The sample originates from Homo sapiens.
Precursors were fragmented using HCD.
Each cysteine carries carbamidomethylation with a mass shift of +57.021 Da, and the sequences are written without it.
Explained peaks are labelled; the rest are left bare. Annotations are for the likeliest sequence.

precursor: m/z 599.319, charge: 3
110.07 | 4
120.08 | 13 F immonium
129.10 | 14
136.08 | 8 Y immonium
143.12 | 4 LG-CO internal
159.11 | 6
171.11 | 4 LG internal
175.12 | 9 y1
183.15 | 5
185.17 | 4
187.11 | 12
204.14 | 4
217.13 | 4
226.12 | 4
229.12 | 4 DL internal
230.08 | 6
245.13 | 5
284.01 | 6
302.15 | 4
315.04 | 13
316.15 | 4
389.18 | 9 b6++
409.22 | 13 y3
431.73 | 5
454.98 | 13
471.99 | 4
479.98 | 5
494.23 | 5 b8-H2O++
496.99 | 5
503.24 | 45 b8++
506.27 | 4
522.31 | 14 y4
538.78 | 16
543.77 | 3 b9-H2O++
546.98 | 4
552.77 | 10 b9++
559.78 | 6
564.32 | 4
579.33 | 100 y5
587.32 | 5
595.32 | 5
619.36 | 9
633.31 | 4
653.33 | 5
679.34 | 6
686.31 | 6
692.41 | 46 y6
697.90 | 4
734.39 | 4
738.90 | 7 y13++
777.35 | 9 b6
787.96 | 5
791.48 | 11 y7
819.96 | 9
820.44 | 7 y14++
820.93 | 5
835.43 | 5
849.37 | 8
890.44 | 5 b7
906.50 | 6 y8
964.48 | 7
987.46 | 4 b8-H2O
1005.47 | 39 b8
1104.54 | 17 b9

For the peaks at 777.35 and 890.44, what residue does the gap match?
Difference 113.09, in line with leucine or isoleucine (L/I) (residue mass 113.08).

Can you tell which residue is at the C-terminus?
Arginine, symbol R.

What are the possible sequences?
* RYGREDLDVLGLSFR, fairly confident, 90%

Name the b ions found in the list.
b6, b7, b8 and b9.

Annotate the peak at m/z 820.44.
Peak m/z 820.44 -> y14++: the last 14 residues (YGREDLDVLGLSFR), charge 2+.